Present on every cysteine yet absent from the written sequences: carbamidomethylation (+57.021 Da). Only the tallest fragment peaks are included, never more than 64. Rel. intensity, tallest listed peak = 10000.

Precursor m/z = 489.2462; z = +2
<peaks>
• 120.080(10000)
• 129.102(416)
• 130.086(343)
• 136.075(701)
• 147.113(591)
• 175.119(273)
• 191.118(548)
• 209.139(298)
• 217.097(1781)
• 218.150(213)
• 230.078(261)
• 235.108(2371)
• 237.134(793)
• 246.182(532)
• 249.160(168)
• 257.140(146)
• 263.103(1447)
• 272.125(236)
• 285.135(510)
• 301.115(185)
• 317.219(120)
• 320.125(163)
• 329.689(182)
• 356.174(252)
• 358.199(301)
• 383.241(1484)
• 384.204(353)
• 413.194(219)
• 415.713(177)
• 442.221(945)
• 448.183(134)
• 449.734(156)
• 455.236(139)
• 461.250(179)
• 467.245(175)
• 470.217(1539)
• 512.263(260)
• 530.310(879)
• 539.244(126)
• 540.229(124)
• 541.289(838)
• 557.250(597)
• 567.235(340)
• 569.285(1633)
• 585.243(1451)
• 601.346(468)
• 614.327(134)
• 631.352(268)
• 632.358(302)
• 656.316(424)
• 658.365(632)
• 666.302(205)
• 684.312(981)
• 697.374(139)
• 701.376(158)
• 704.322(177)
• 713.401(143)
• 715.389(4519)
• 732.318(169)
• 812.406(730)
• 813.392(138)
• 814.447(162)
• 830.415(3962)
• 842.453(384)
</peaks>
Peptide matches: {"FDGGAFHVK": 0.99}
Formula: C46H64N12O12
Monoisotopic mass: 976.4767 Da
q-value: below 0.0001
From protein: Hydroxyproline dehydrogenase (Prodh2, Q8VCZ9)
Position in protein: 24-32
Taxon: Mus musculus
Measured neutral mass: 976.478 Da
Order taken from the database: none
Identified fragments: Imm-F = 120.080, y1-18 = 129.102, y1-17 = 130.086, y1 = 147.113, HV-28 internal = 209.139, DGG internal = 230.078, a2 = 235.108, HV internal = 237.134, y2 = 246.182, FH-28 internal = 257.140, b2 = 263.103, FH internal = 285.135, DGGA internal = 301.115, b3 = 320.125, y6^2 = 329.689, AFH internal = 356.174, y7^2 = 358.199, y3 = 383.241, FHV internal = 384.204, GAFH internal = 413.194, y8^2 = 415.713, b5 = 448.183, y4 = 530.310, y5 = 601.346, y6 = 658.365, y7 = 715.389, b7 = 732.318, y8-18 = 812.406, y8-17 = 813.392, y8 = 830.415

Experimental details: The biological material was derived from Mus musculus. Recorded for this sample: material: liver; extract: carbamyl-lysine peptide immunoenrichment. The enzyme used for digestion was trypsin. Acquisition: HCD on Orbitrap Fusion Lumos.